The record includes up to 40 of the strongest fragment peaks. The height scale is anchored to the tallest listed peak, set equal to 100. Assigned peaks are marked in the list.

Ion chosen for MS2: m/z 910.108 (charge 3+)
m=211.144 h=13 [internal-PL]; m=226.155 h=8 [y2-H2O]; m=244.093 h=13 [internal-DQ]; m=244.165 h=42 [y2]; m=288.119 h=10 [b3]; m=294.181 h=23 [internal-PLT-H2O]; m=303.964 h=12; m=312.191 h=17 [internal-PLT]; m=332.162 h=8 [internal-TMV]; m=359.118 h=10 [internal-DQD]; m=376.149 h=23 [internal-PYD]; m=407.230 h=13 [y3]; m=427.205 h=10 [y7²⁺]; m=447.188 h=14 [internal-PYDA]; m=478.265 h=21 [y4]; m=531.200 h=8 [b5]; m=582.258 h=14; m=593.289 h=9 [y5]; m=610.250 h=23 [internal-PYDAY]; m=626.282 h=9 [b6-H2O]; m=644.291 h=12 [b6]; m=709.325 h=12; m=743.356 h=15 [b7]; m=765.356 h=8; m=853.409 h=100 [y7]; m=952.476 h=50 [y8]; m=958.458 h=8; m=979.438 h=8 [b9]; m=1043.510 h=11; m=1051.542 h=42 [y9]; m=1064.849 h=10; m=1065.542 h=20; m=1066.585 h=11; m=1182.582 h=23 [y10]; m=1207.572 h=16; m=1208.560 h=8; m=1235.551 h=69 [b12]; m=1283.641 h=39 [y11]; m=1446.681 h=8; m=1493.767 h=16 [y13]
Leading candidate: TADQDLVVDAGQPLTMVVPYDAYPK + a sodium ion in place of a proton (+21.982 Da) (site open)
Probability correct: 90%
Protein: Titin (Ttn, A2ASS6)

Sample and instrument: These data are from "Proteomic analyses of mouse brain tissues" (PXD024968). Origin (species): Mus musculus. Proteolysis was carried out with trypsin. Acquired on Q Exactive HF with HCD.